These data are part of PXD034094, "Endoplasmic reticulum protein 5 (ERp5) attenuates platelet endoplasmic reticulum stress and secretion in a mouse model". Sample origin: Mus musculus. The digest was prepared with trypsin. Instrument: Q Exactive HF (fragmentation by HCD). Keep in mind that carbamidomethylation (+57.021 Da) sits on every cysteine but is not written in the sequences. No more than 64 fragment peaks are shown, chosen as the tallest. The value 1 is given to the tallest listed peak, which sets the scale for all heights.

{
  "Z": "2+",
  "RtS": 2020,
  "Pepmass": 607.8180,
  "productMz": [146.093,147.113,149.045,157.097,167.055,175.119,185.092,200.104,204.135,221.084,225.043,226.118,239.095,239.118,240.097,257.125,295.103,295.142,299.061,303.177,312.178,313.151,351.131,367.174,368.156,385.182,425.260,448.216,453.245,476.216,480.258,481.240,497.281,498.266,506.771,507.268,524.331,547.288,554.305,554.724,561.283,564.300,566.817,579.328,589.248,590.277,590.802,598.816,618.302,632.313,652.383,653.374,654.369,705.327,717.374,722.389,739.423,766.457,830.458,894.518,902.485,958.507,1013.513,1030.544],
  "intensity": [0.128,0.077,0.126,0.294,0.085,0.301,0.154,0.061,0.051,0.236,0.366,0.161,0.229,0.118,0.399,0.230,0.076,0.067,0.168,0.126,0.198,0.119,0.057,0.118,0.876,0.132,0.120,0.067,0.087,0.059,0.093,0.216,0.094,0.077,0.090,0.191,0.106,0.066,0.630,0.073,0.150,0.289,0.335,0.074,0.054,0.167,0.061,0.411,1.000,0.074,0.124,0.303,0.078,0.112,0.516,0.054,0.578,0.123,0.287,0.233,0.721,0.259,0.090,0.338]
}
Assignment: QQQLVGPAM[Oxidation]AR - more likely than not, 70%
Interpreted peaks: 175.119 [y1], 226.118 [int GPA], 239.118 [b2-H2O], 240.097 [b2-NH3], 257.125 [b2], 367.174 [b3-H2O], 368.156 [b3-NH3], 385.182 [b3], 480.258 [b4-H2O], 481.240 [b4-NH3], 497.281 [y5-CH4SO], 498.266 [b4], 554.305 [y6-CH4SO], 561.283 [y5], 579.328 [b5-H2O], 598.816 [precursor-H2O^2], 618.302 [y6], 653.374 [y7-CH4SO], 654.369 [b6], 717.374 [y7], 766.457 [y8-CH4SO], 830.458 [y8], 894.518 [y9-CH4SO], 958.507 [y9]